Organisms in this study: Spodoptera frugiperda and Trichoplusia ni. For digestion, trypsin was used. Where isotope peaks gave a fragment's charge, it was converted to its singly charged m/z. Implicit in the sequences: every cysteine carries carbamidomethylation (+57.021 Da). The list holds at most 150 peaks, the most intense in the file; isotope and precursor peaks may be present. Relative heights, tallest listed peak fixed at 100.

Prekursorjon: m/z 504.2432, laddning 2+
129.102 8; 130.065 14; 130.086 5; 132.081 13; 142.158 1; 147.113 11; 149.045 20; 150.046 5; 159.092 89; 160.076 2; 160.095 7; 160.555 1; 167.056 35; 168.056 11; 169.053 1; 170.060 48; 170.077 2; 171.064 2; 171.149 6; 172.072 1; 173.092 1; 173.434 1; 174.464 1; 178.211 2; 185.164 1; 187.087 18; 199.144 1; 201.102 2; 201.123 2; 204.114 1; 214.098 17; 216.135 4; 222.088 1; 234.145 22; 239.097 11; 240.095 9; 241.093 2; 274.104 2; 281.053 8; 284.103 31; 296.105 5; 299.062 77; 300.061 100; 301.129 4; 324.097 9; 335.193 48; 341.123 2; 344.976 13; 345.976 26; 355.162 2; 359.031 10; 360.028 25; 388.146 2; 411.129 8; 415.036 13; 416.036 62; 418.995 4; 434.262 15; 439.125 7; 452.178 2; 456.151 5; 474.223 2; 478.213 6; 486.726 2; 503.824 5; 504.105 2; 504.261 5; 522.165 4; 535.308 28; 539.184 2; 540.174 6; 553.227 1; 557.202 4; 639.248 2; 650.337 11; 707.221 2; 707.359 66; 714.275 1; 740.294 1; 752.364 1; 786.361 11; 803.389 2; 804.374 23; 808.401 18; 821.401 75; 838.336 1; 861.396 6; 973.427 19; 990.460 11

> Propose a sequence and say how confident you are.
1. WNGDTVTSK: 99%

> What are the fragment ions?
* 129.102 = y1-H2O
* 130.086 = y1-NH3
* 147.113 = y1
* 159.092 = Imm-W
* 160.095 = Imm-W isotope
* 216.135 = y2-H2O
* 234.145 = y2
* 274.104 = internal GDT
* 284.103 = b2-NH3
* 301.129 = b2
* 335.193 = y3
* 341.123 = b3-NH3
* 388.146 = internal NGDT
* 434.262 = y4
* 456.151 = b4-NH3
* 535.308 = y5
* 557.202 = b5-NH3
* 650.337 = y6
* 707.359 = y7
* 803.389 = y8-H2O
* 804.374 = y8-NH3
* 821.401 = y8

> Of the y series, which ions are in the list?
y1, y2, y3, y4, y5, y6, y7 and y8.

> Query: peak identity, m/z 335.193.
m/z 335.193 is y3: the last 3 residues (TSK), charge 1+.

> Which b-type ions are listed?
b2.